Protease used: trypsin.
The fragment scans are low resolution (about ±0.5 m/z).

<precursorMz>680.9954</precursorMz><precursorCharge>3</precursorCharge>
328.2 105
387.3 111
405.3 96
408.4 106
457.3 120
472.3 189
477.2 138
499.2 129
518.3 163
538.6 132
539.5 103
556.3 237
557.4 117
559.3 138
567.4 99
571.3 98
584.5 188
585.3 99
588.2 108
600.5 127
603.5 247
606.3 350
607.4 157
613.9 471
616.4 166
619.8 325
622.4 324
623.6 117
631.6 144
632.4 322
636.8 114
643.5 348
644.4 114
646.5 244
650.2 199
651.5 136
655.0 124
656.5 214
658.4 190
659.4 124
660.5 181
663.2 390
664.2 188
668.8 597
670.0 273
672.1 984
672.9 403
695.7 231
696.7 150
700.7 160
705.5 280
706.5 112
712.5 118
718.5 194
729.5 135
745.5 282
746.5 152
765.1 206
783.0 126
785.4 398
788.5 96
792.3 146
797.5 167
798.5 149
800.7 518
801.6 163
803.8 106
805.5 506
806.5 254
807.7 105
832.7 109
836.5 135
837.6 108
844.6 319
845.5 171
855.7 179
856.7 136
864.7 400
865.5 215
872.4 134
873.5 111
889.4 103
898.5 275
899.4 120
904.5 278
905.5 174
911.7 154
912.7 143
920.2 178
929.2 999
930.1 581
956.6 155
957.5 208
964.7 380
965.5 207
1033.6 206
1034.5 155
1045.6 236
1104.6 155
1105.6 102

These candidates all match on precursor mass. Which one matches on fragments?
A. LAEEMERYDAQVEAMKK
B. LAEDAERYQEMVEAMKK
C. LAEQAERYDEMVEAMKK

Choice C, LAEQAERYDEMVEAMKK. Matched fragment ions of the b and y series: 11 for A, 16 for B and 18 for C.

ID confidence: very strong, 99%
Peak assignments:
929.2	y15++
668.8	b11++
800.7	y13++
864.7	y14++
964.7	y16++
606.3	y5
643.5	y16+++
619.8	y15+++
622.4	y10++
632.4	b16+++
705.5	y6
603.5	b10++
765.1	y12++
718.5	b12++
607.4	y5 iso1
477.2	y4
836.5	y7
783.0	b13++
706.5	y6 iso1